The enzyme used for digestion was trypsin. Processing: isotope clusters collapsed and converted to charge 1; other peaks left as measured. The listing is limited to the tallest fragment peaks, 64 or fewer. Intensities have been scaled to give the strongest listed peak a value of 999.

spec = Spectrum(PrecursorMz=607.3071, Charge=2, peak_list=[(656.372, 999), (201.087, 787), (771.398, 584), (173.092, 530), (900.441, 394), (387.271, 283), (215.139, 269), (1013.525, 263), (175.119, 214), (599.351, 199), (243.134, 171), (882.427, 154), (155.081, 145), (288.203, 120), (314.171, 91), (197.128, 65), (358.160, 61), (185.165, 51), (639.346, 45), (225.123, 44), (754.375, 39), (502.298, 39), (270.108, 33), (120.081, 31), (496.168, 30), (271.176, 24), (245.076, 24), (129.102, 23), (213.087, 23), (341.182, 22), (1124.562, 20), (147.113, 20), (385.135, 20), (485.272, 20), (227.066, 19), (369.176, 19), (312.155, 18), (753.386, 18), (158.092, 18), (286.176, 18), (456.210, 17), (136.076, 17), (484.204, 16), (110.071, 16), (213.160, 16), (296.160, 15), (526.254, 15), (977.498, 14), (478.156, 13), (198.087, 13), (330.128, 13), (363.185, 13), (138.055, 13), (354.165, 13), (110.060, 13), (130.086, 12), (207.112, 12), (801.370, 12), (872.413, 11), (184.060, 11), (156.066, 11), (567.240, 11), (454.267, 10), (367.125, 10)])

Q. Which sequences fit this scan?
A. AELEDGPDVLR
Probability correct: 99%
Could also be: n/a

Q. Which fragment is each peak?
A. 155.081 is int(GP) | 158.092 is y1-NH3 | 173.092 is a2 | 175.119 is y1 | 185.165 is int(VL-CO) | 201.087 is b2 | 213.087 is int(PD) | 213.160 is int(VL) | 215.139 is int(EL-CO) | 225.123 is int(EL-H2O) | 227.066 is int(ED-H2O) | 243.134 is int(EL) | 245.076 is int(ED) | 270.108 is int(DGP) | 271.176 is y2-NH3 | 286.176 is a3 | 288.203 is y2 | 296.160 is b3-H2O | 312.155 is int(PDV) | 314.171 is b3 | 358.160 is int(LED) | 369.176 is int(GPDV) | 385.135 is int(DGPD) | 387.271 is y3 | 485.272 is y4-NH3 | 502.298 is y4 | 599.351 is y5 | 639.346 is y6-NH3 | 656.372 is y6 | 753.386 is y7-H2O | 754.375 is y7-NH3 | 771.398 is y7 | 882.427 is y8-H2O | 900.441 is y8 | 1013.525 is y9 | 1124.562 is y10-H2O

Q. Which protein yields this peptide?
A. Protein transport protein SEC23 (LOC118275263, A0A9R0DQI1, Spodoptera frugiperda), residues 534 to 544 (not unique: other genes encoding it, 1).

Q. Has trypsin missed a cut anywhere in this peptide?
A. None were missed.

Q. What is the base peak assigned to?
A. The ion y6 gives the peak at m/z 656.372; it corresponds to the last 6 residues (GPDVLR), charge 1+.

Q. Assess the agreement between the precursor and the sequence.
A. Taking 607.3066 as the calculated m/z, the error equals +0.8 ppm.